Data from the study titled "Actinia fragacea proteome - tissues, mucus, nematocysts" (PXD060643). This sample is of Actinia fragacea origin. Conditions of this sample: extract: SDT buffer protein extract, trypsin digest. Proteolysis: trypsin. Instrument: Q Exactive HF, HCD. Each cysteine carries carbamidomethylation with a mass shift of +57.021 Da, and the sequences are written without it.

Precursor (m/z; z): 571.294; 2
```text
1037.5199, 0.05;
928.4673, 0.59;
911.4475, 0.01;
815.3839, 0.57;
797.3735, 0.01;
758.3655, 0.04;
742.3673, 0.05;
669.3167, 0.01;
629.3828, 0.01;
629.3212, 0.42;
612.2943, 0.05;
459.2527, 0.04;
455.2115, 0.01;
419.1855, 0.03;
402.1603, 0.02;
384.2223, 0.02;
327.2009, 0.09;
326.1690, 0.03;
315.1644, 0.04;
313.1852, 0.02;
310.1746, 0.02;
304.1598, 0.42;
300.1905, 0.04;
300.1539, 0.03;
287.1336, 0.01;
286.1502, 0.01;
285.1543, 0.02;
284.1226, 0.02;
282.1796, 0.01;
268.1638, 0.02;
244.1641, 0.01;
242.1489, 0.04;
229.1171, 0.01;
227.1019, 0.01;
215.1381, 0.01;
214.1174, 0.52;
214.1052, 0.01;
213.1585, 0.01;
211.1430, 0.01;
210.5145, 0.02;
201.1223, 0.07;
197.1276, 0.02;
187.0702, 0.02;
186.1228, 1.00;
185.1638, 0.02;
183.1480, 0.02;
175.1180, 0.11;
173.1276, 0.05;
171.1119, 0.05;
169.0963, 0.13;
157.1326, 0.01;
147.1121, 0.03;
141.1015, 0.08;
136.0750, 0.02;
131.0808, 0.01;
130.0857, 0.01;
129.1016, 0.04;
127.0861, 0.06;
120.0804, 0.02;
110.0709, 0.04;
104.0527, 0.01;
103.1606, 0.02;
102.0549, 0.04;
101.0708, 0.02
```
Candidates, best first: {"NVIGEPIDER": 0.99}
Modified residues: none; Elemental formula: C48H80N14O18; Cleavages seen: 7 of 9; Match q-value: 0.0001; Protein match: ATP synthase subunit beta (LOC116305101, A0A6P8IV21); Residues: 174-183; Measured neutral mass: 1140.573 Da; Peptide ends: one end was not made by the enzyme; Residues the ladder does not order: N1-V2, P6-I7
Annotation:
```text
1037.5199, 0.05 unassigned;
928.4673, 0.59 y8;
911.4475, 0.01 y8-NH3;
815.3839, 0.57 y7;
797.3735, 0.01 y7-H2O;
758.3655, 0.04 y6;
742.3673, 0.05 unassigned;
669.3167, 0.01 unassigned;
629.3828, 0.01 unassigned;
629.3212, 0.42 y5;
612.2943, 0.05 y5-NH3;
459.2527, 0.04 unassigned;
455.2115, 0.01 internal EPID;
419.1855, 0.03 y3;
402.1603, 0.02 y3-NH3;
384.2223, 0.02 b4;
327.2009, 0.09 b3;
326.1690, 0.03 internal PID;
315.1644, 0.04 y5++;
313.1852, 0.02 unassigned;
310.1746, 0.02 b3-NH3;
304.1598, 0.42 y2;
300.1905, 0.04 unassigned;
300.1539, 0.03 internal IGE;
287.1336, 0.01 y2-NH3;
286.1502, 0.01 y2-H2O;
285.1543, 0.02 unassigned;
284.1226, 0.02 internal GEP;
282.1796, 0.01 unassigned;
268.1638, 0.02 unassigned;
244.1641, 0.01 unassigned;
242.1489, 0.04 unassigned;
229.1171, 0.01 internal ID;
227.1019, 0.01 internal EP;
215.1381, 0.01 unassigned;
214.1174, 0.52 b2;
214.1052, 0.01 unassigned;
213.1585, 0.01 internal VI;
211.1430, 0.01 internal PI;
210.5145, 0.02 unassigned;
201.1223, 0.07 internal ID-CO;
197.1276, 0.02 unassigned;
187.0702, 0.02 internal GE;
186.1228, 1.00 a2;
185.1638, 0.02 internal VI-CO;
183.1480, 0.02 internal PI-CO;
175.1180, 0.11 y1;
173.1276, 0.05 unassigned;
171.1119, 0.05 internal IG;
169.0963, 0.13 unassigned;
157.1326, 0.01 unassigned;
147.1121, 0.03 unassigned;
141.1015, 0.08 unassigned;
136.0750, 0.02 unassigned;
131.0808, 0.01 unassigned;
130.0857, 0.01 unassigned;
129.1016, 0.04 unassigned;
127.0861, 0.06 unassigned;
120.0804, 0.02 unassigned;
110.0709, 0.04 unassigned;
104.0527, 0.01 unassigned;
103.1606, 0.02 unassigned;
102.0549, 0.04 immonium E;
101.0708, 0.02 unassigned
```